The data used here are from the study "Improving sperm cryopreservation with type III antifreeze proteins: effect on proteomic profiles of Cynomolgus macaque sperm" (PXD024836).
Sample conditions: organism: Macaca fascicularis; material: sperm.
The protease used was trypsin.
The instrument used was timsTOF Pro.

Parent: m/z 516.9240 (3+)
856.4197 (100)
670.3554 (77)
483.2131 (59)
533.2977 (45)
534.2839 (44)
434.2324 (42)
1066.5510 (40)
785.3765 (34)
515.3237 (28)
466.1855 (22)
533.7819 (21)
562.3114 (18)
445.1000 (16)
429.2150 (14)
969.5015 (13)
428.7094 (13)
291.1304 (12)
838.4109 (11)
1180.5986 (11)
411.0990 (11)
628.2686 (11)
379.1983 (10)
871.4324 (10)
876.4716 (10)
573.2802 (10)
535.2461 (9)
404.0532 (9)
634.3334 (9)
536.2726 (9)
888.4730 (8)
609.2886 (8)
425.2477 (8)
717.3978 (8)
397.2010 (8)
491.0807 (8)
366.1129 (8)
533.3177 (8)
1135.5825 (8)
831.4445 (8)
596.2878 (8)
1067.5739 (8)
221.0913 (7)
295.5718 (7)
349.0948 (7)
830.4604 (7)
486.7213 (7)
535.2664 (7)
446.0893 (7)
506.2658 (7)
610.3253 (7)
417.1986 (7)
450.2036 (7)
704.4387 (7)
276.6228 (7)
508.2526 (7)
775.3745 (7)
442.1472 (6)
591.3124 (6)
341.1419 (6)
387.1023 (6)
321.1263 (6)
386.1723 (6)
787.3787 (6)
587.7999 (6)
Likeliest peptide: PAEANPLADHVSATR - 99%
Mods: none; Elemental formula: C65H105N21O23; Monoisotopic mass: 1547.7692 Da; Explained intensity: 54%; Bond coverage: 8 of 14; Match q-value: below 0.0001; Observed mass: 1547.750 Da; Termini: one end was not made by the enzyme; Order not fixed by the main ion series: P1-A4, S12-R15
Interpreted peaks:
- y8, 856.4197
- y6, 670.3554
- b5, 483.2131
- y5, 533.2977
- y4, 434.2324
- y10, 1066.5510
- y7, 785.3765
- b5-NH3, 466.1855
- y10(2+), 533.7819
- y8(2+) M+1, 429.2150
- y9, 969.5015
- y8(2+), 428.7094
- y8-H2O, 838.4109
- y11, 1180.5986
- internal PLAD, 397.2010
- y4-NH3, 417.1986